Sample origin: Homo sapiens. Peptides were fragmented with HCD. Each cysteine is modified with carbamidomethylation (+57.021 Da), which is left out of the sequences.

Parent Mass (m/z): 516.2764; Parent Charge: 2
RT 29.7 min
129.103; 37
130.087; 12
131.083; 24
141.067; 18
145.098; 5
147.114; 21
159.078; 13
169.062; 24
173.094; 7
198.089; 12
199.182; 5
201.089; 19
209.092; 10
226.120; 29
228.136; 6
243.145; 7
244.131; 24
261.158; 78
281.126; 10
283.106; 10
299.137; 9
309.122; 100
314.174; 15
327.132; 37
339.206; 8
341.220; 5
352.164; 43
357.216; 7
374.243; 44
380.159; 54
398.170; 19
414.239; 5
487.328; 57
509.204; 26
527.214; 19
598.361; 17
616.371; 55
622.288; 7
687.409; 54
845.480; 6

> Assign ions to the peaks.
129.103 -> y_1-H2O, 130.087 -> y_1-NH3, 145.098 -> internal TA-CO, 147.114 -> y_1, 159.078 -> a_2, 169.062 -> b_2-H2O, 173.094 -> internal TA, 201.089 -> internal AE, 228.136 -> internal LN, 243.145 -> y_2-H2O, 244.131 -> y_2-NH3, 261.158 -> y_2, 314.174 -> internal AEL, 327.132 -> b_4-H2O, 341.220 -> internal LLN, 357.216 -> y_3-NH3, 374.243 -> y_3, 398.170 -> b_5-H2O, 414.239 -> y_8-H2O^2, 487.328 -> y_4, 527.214 -> b_6-H2O, 598.361 -> y_5-H2O, 616.371 -> y_5, 687.409 -> y_6, 845.480 -> y_8

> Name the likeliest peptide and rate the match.
EGGTAELLNK - confident, 99%

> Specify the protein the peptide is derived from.
Leucine zipper transcription factor-like protein 1 (LZTFL1, Q9NQ48), residues 143 to 152.

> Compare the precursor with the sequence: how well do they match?
From the calculated m/z, 516.2720, an error of +8.5 ppm follows.

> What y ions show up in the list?
y1, y2, y3, y4, y5, y6 and y8.

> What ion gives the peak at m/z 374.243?
You are looking at y_3 at m/z 374.243, which corresponds to the last 3 residues (LNK), charge 1+.